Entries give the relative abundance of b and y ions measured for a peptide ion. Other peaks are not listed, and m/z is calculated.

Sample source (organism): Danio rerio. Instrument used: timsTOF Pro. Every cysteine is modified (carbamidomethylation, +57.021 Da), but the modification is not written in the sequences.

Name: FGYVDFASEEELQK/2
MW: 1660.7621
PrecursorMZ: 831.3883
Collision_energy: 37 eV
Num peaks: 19
275.171 69 y2
368.160 700 b3
388.255 999 y3
467.229 715 b4
517.298 326 y4
582.256 361 b5
646.341 381 y5
729.324 423 b6
775.383 340 y6
800.361 257 b7
862.415 791 y7
887.393 409 b8
933.452 958 y8
1016.436 243 b9
1080.521 166 y9
1195.548 430 y10
1274.521 305 b11
1294.616 520 y11
1387.605 76 b12

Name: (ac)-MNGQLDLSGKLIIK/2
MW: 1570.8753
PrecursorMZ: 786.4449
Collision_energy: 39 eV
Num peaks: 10
288.101 824 b2
345.123 793 b3
373.281 999 y3
473.181 936 b4
486.365 190 y4
671.481 999 y6
758.513 602 y7
871.598 587 y8
986.624 317 y9
1099.708 444 y10

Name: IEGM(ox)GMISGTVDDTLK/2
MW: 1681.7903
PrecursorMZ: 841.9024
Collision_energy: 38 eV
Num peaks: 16
300.155 147 b3
361.245 823 y3
447.191 529 b4
476.271 411 y4
504.212 705 b5
591.298 543 y5
635.253 455 b6
690.367 441 y6
748.337 808 b7
791.415 132 y7
835.369 573 b8
848.436 543 y8
892.390 353 b9
935.468 999 y9
993.438 132 b10
1048.552 147 y10

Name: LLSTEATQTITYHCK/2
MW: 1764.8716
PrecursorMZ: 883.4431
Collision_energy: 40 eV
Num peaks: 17
227.175 653 b2
307.143 717 y2
314.207 563 b3
415.255 141 b4
444.202 563 y3
544.298 128 b5
607.266 628 y4
615.335 333 b6
708.313 397 y5
716.383 115 b7
821.397 359 y6
844.441 487 b8
922.445 999 y7
945.489 128 b9
1050.504 256 y8
1151.551 487 y9
1222.589 269 y10

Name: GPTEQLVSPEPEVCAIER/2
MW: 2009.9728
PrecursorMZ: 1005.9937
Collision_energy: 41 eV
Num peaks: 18
304.162 322 y2
385.172 196 b4
417.246 303 y3
513.230 145 b5
626.314 297 b6
648.313 139 y5
725.383 784 b7
747.382 114 y6
812.415 999 b8
909.468 57 b9
973.477 63 y8
1038.510 63 b10
1102.520 76 y9
1199.573 183 y10
1286.604 247 y11
1363.674 278 b13
1385.673 120 y12
1498.757 183 y13

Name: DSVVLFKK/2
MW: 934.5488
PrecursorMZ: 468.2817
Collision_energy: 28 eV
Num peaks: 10
275.208 407 y2
302.135 223 b3
401.203 223 b4
422.276 407 y3
514.287 383 b5
535.360 999 y4
634.429 455 y5
661.356 275 b6
733.497 237 y6
820.529 123 y7

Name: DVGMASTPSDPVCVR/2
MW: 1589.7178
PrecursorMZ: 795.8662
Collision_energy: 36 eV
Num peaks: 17
215.103 472 b2
272.124 926 b3
403.165 381 b4
434.218 708 y3
474.202 836 b5
533.286 509 y4
561.234 636 b6
630.339 999 y5
662.281 182 b7
745.366 400 y6
832.398 363 y7
929.451 854 y8
961.393 327 b10
1030.499 200 y9
1117.531 672 y10
1188.568 490 y11
1376.630 418 y13

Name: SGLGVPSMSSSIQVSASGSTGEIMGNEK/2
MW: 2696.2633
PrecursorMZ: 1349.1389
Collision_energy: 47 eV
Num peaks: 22
276.155 183 y2
315.166 412 b4
390.198 202 y3
414.235 999 b5
447.220 257 y4
511.287 339 b6
578.260 220 y5
598.320 82 b7
691.344 348 y6
729.360 312 b8
816.392 82 b9
877.408 229 y8
903.424 82 b10
978.456 358 y9
990.456 92 b11
1122.510 192 y11
1209.542 82 y12
1280.579 229 y13
1330.667 192 b14
1367.611 257 y14
1488.736 101 b16
1594.738 742 y16

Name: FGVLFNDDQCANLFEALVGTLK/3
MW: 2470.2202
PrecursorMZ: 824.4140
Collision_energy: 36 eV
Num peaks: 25
304.166 587 b3
361.245 227 y3
417.250 536 b4
418.266 958 y4
517.334 546 y5
564.318 752 b5
630.419 618 y6
638.369 474 y12++
678.361 330 b6
701.456 319 y7
718.384 124 y13++
793.388 258 b7
830.498 330 y8
908.415 268 b8
977.567 999 y9
1027.996 185 y18++
1036.473 299 b9
1084.538 227 y19++
1090.651 185 y10
1196.504 227 b10
1204.694 93 y11
1267.541 103 b11
1275.731 474 y12
1381.584 113 b12
1435.761 93 y13

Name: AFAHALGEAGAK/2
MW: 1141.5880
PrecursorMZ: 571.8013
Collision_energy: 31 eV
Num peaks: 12
346.208 731 y4
427.209 518 b4
498.246 803 b5
532.273 999 y6
611.330 874 b6
645.357 446 y7
668.352 820 b7
716.394 500 y8
797.394 696 b8
853.453 731 y9
868.431 678 b9
925.453 428 b10

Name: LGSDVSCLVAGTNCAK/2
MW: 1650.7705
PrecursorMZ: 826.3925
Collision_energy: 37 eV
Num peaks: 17
373.172 403 b4
378.181 263 y3
472.240 416 b5
492.223 506 y4
559.272 397 b6
593.271 525 y5
650.293 608 y6
719.303 122 b7
721.330 999 y7
820.398 500 y8
832.387 211 b8
931.455 256 b9
933.482 384 y9
1002.492 333 b10
1059.514 128 b11
1093.513 269 y10
1180.545 128 y11

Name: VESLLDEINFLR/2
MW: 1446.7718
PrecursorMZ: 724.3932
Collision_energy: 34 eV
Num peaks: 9
288.203 799 y2
316.150 381 b3
435.271 781 y3
542.318 708 b5
549.314 436 y4
662.398 436 y5
786.388 636 b7
791.441 999 y6
906.468 726 y7

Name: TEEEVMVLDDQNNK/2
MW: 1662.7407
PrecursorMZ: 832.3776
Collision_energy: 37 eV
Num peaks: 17
231.098 703 b2
360.140 740 b3
375.199 833 y3
489.183 833 b4
503.257 240 y4
588.251 481 b5
618.284 851 y5
719.292 906 b6
733.311 999 y6
818.360 592 b7
846.395 888 y7
931.444 166 b8
945.464 370 y8
1076.504 166 y9
1304.615 333 y11
1433.658 407 y12
1562.700 166 y13

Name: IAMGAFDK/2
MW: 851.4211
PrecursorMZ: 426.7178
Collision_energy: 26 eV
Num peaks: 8
262.140 819 y2
316.169 283 b3
373.190 108 b4
409.208 510 y3
480.245 335 y4
537.267 999 y5
668.307 484 y6
739.344 427 y7